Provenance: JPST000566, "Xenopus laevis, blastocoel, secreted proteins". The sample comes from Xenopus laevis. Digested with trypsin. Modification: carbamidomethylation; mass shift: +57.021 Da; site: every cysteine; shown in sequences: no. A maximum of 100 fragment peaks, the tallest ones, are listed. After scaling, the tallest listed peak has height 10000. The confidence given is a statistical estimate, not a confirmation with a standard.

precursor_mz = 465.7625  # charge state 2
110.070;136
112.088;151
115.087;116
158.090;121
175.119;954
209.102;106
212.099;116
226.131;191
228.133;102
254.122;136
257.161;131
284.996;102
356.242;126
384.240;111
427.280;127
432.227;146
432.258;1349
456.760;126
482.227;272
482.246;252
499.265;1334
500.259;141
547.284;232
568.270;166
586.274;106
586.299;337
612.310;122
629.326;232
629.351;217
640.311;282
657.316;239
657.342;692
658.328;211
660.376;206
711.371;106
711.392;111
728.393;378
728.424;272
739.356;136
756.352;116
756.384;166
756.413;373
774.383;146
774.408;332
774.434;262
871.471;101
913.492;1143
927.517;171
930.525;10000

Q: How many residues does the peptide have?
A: Residue count: 8.

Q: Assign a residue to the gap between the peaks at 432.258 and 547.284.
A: The gap is 115.026, which matches aspartate (D), residue mass 115.027.

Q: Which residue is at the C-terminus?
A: R = arginine.

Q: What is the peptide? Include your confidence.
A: RNLDSAVR, probability 99%

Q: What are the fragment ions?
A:
  930.525 p+
  432.258 y4+
  499.265 b4+
  175.119 y1+
  657.342 b6+
  756.413 b7+
  586.299 b5+
  774.408 y7+
  640.311 b6-NH3+
  482.227 b4-NH3+
  547.284 y5+
  660.376 y6+
  568.270 b5-H2O+
  112.088 immonium R-NH3
  254.122 b2-NH3+
  739.356 b7-NH3+
  257.161 y2-NH3+
  356.242 a3+
  456.760 p-H2O++
  158.090 y1-NH3+
  384.240 b3+

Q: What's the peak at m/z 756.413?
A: m/z 756.413 = b7+; the first 7 residues (RNLDSAV), charge 1+.

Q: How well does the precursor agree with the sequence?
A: m/z calculated: 465.7594. Resulting error: +6.6 ppm.

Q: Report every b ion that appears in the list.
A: b3, b4, b5, b6 and b7.